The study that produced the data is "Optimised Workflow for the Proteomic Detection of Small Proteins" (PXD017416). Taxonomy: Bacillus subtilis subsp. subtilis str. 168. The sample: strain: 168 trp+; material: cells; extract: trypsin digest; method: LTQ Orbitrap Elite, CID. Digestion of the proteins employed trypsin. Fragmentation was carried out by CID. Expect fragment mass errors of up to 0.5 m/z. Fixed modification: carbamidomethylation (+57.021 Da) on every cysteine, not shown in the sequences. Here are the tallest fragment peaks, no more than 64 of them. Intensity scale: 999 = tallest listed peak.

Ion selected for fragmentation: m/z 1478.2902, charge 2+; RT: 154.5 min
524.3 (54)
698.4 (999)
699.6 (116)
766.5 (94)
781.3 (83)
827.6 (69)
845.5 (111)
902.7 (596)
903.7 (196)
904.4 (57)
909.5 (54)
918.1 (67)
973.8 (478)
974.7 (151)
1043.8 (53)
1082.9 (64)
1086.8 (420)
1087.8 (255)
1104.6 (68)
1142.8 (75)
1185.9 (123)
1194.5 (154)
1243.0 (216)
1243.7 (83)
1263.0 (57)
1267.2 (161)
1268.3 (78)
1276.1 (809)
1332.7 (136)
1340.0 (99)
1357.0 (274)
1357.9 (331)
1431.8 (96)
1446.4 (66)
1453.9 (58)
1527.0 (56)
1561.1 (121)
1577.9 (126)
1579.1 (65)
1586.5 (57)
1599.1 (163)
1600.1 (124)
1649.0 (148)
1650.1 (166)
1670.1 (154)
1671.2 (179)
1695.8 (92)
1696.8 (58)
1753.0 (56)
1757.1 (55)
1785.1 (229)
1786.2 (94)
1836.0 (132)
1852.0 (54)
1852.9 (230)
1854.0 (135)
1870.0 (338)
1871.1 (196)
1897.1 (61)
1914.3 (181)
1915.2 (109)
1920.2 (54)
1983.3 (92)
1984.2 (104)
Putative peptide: EYIPAVQAGLEDALENGVLAGFPLIDIK
Probability: 0.99
Not ruled out: none
PTMs: none | Monoisotopic mass: 2954.5641 Da | Cleavages seen: 14 of 27 | From protein: Elongation factor G (fusA, P80868) | Location: 535-562 | Species: Bacillus subtilis
Fragment assignments: y(6) = 698.4, y(7) = 845.5, y(8) = 902.7, y(9) = 973.8, y(10) = 1086.8, y(11) = 1185.9, y(12) = 1243.0, y(13) = 1357.0, y(15) = 1599.1, y(16) = 1670.1, y(17) = 1785.1, y(18) = 1914.3, y(25)++ = 1276.1, y(26)++ = 1332.7, b(13) = 1357.9, b(18) = 1870.0, b(19) = 1983.3, y(7)-H2O = 827.6, y(18)-NH3 = 1897.1, b(14)-NH3 = 1453.9, b(17)-H2O = 1753.0, b(18)-H2O = 1852.0, y(13)-NH3 or b(13)-H2O = 1340.0, y(6) 13C = 699.6, y(8) 13C = 903.7, y(9) 13C = 974.7, y(10) 13C = 1087.8, y(15) 13C = 1600.1, y(16) 13C = 1671.2, y(17) 13C = 1786.2, b(18) 13C = 1871.1, y(18) 13C = 1915.2, b(19) 13C = 1984.2